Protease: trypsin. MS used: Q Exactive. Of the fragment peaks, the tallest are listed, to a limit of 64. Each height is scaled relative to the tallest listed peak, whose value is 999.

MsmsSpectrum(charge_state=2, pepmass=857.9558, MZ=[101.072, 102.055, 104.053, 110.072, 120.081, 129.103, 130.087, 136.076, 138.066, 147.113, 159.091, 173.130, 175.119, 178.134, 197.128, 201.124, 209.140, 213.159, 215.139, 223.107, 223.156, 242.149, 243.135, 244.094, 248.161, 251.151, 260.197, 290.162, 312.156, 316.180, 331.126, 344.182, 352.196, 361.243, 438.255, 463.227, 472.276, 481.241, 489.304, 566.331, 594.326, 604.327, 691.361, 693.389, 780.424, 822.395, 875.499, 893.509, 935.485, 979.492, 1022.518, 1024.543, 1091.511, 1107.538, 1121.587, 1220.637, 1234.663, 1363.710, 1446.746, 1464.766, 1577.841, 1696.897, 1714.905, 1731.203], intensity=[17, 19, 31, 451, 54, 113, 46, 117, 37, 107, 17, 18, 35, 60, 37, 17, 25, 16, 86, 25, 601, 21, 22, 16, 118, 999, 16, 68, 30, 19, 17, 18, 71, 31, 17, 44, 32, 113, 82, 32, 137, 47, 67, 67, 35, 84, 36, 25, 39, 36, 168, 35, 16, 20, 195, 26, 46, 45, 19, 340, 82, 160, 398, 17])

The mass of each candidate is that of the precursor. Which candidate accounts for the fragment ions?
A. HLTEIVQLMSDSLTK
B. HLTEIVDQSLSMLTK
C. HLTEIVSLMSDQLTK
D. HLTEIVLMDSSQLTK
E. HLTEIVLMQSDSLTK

C

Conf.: confident, 99%
Peak assignments: 101.072 = imm Q; 102.055 = imm E; 104.053 = imm M; 110.072 = imm H; 129.103 = y1-H2O; 130.087 = y1-NH3; 147.113 = y1; 173.130 = internal SL-CO; 197.128 = internal LT-H2O; 201.124 = internal SL; 213.159 = internal IV; 215.139 = internal LT; 223.156 = a2; 242.149 = internal QL; 243.135 = internal EI; 244.094 = internal DQ; 248.161 = y2; 251.151 = b2; 331.126 = internal SDQ; 344.182 = internal LTE; 352.196 = b3; 361.243 = y3; 438.255 = b8-H2O^2; 463.227 = b4-H2O; 472.276 = y4-NH3; 481.241 = b4; 489.304 = y4; 566.331 = a5; 594.326 = b5; 604.327 = y5; 691.361 = y6; 693.389 = b6; 780.424 = b7; 822.395 = y7; 875.499 = b8-H2O; 893.509 = b8; 935.485 = y8; 1022.518 = y9; 1024.543 = b9; 1121.587 = y10; 1234.663 = y11; 1363.710 = y12; 1446.746 = y13-H2O; 1464.766 = y13; 1577.841 = y14; 1714.905 = precursor